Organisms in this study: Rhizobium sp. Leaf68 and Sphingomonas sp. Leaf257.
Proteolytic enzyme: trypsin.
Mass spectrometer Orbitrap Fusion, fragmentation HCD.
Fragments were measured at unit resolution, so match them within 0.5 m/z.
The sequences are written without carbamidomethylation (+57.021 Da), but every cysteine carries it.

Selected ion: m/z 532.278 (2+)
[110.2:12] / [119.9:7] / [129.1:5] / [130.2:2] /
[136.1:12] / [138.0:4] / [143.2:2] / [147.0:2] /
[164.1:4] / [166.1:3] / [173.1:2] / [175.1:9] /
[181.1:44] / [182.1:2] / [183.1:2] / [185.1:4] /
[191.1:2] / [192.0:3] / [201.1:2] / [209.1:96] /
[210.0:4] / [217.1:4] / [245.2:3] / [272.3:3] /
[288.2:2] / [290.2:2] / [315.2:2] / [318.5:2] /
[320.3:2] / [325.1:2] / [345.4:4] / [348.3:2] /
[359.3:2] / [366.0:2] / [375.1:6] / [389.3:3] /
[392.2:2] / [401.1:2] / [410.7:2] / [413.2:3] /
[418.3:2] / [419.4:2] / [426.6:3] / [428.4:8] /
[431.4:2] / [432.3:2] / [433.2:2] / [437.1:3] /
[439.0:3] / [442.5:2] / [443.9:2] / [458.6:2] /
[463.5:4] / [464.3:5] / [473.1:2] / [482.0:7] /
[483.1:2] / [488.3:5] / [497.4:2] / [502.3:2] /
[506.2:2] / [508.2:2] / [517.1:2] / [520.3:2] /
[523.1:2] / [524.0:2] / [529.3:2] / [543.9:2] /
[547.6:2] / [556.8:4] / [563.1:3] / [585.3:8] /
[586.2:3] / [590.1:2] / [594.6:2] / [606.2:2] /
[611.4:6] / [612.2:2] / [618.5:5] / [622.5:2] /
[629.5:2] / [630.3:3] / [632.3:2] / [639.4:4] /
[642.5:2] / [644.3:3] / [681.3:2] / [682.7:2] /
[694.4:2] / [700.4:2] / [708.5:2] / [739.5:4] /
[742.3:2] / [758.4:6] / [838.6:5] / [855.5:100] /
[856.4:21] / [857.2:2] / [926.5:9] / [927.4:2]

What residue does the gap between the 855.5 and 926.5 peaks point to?
With a residue mass of 71.0, alanine (A) matches the gap of 71.0.

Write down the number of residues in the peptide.
9 residues in total.

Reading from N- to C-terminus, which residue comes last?
Arginine (R)

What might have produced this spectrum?
HAPFFAAFR
How sure: firm

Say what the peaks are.
mz,ion
175.1,y1
181.1,a2
209.1,b2
428.4,y7++
464.3,y4
611.4,y5
612.2,y5 isotope
758.4,y6
855.5,y7
856.4,y7 isotope
926.5,y8
927.4,y8 isotope

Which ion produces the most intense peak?
At m/z 855.5 the ion is y7, which denotes the last 7 residues (PFFAAFR), charge 1+.

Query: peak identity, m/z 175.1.
The ion y1 accounts for m/z 175.1: the last residue (R), charge 1+.

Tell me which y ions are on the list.
y1, y4, y5, y6, y7 and y8.

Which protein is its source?
Circularly permuted type 2 ATP-grasp protein (HKX05_08980, A0A7Y7QUC2, Sphingomonas sanguinis), residues 206 to 214; the same sequence is also encoded elsewhere (other genes: 5).